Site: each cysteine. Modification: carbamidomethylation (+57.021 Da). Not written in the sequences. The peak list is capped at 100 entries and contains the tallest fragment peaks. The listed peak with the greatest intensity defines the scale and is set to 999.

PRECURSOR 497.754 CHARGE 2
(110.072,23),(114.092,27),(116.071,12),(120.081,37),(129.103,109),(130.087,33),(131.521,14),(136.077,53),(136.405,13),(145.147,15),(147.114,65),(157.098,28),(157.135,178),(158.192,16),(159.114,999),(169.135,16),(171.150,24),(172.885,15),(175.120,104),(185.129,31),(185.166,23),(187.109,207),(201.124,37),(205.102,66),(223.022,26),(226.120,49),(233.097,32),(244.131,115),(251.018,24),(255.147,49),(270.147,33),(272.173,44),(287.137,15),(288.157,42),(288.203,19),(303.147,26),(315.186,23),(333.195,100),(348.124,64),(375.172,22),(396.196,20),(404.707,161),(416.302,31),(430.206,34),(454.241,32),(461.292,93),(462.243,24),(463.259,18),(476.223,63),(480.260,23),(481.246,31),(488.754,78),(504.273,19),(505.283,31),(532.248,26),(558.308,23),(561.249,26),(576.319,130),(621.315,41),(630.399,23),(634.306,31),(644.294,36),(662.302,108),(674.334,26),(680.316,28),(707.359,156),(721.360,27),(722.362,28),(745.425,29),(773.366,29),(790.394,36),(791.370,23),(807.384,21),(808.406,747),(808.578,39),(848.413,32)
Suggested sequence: SVTMDKWK
Reliability: 99%
Could also be: none
Formula: C44H71N11O13S
Share of listed intensity explained: 68%
Protein: ADP-ribosylation factor GTPase-activating protein 1 (ARFGAP1, Q8N6T3)
Species: Homo sapiens
Residues whose order the peaks leave open: none
What each peak is: a2 at 159.114 | y6 at 808.406 | b2 at 187.109 | y6²⁺ at 404.707 | y5 at 707.359 | y4 at 576.319 | int(DK) at 244.131 | y1-H2O at 129.103 | y2 at 333.195 | y3 at 461.292 | p-H2O²⁺ at 488.754 | int(TM-CO) at 205.102 | y1 at 147.114 | int(TMD) at 348.124 | int(TMDK) at 476.223 | b3 at 288.157 | int(VT) at 201.124 | y6-H2O at 790.394 | y1-NH3 at 130.087 | b3-H2O at 270.147 | int(TM) at 233.097 | y7²⁺ at 454.241 | int(MDKW) at 561.249 | y2-H2O at 315.186 | y4-H2O at 558.308 | int(MDK) at 375.172 | y6-NH3²⁺ at 396.196

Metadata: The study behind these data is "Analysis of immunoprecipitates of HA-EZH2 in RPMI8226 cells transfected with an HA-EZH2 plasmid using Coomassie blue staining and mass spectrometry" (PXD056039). The sample was sourced from Homo sapiens. Anti-HA immunoprecipitation from HA-EZH2-transfected RPMI8226 cells; SDS-PAGE, Coomassie-stained bands excised, reduced/alkylated, trypsin digested; nano-LC-MS/MS on LTQ Orbitrap with 1100 HPLC. Experimental condition: strain: RPMI8226; material: myeloma cell line immunoprecipitate; genotype: transfected with HA-EZH2 plasmid; treatment: anti-HA immunoprecipitation (bait HA-EZH2); extract: anti-HA immunoprecipitate, SDS-PAGE gel band, trypsin digest. enzyme=trypsin. Setup: LTQ Orbitrap, HCD.